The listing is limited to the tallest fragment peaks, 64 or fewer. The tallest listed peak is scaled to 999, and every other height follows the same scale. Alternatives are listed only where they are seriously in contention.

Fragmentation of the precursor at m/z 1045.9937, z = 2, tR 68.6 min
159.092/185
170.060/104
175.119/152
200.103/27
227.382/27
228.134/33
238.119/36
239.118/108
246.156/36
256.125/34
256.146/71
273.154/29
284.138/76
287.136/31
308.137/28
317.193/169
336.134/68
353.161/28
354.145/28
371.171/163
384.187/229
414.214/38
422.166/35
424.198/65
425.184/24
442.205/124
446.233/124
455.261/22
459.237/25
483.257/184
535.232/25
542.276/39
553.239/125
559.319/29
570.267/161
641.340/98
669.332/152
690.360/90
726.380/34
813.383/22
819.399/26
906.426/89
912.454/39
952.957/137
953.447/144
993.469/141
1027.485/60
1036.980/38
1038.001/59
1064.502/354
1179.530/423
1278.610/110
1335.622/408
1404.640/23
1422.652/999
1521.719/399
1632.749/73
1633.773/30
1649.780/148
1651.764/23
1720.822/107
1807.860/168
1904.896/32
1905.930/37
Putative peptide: WPSAQVSGVDASSEMIEAAR
Estimated confidence: 99%
Modified residues: none | Theoretical neutral mass: 2089.9739 Da | Precursor error: -0.5 ppm | Explained intensity: 87% | Backbone bonds with an ion: 19 of 19 | Source protein: Trans-aconitate methyltransferase (tam, Q1CXU7) | Organism: Myxococcus xanthus
Fragment assignments:
159.092/185 "Imm-W"
170.060/104 "unassigned"
175.119/152 "y(1)"
200.103/27 "int. AQ"
227.382/27 "unassigned"
228.134/33 "int. QV"
238.119/36 "unassigned"
239.118/108 "unassigned"
246.156/36 "y(2)"
256.125/34 "unassigned"
256.146/71 "a(2)"
273.154/29 "unassigned"
284.138/76 "b(2)"
287.136/31 "int. SAQ"
308.137/28 "unassigned"
317.193/169 "y(3)"
336.134/68 "unassigned"
353.161/28 "b(3)-H2O"
354.145/28 "unassigned"
371.171/163 "b(3)"
384.187/229 "int. PSAQ"
414.214/38 "a(4)"
422.166/35 "unassigned"
424.198/65 "b(4)-H2O"
425.184/24 "unassigned"
442.205/124 "b(4)"
446.233/124 "y(4)"
455.261/22 "unassigned"
459.237/25 "unassigned"
483.257/184 "int. PSAQV"
535.232/25 "unassigned"
542.276/39 "a(5)"
553.239/125 "b(5)-NH3"
559.319/29 "y(5)"
570.267/161 "b(5)"
641.340/98 "a(6)"
669.332/152 "b(6)"
690.360/90 "y(6)"
726.380/34 "unassigned"
813.383/22 "b(8)"
819.399/26 "y(7)"
906.426/89 "y(8)"
912.454/39 "b(9)"
952.957/137 "y(19)^2"
953.447/144 "unassigned"
993.469/141 "y(9)"
1027.485/60 "b(10)"
1036.980/38 "parent-H2O^2"
1038.001/59 "unassigned"
1064.502/354 "y(10)"
1179.530/423 "y(11)"
1278.610/110 "y(12)"
1335.622/408 "y(13)"
1404.640/23 "y(14)-H2O"
1422.652/999 "y(14)"
1521.719/399 "y(15)"
1632.749/73 "y(16)-NH3"
1633.773/30 "unassigned"
1649.780/148 "y(16)"
1651.764/23 "unassigned"
1720.822/107 "y(17)"
1807.860/168 "y(18)"
1904.896/32 "y(19)"
1905.930/37 "unassigned"

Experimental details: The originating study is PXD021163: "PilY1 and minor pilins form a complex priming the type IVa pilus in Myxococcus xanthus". The sample was prepared from Myxococcus xanthus DK 1622. Cells lysed in 2% SLS at 95 °C, reduced (TCEP), alkylated (iodoacetamide), acetone precipitated, trypsin digested, C18 desalted; nanoLC C18 120 min gradient on Q Exactive Plus, data-dependent MS/MS, label-free quantification (iBAQ). Conditions of this sample: strain: DK1622 derivative. Peptides were generated by digestion with trypsin.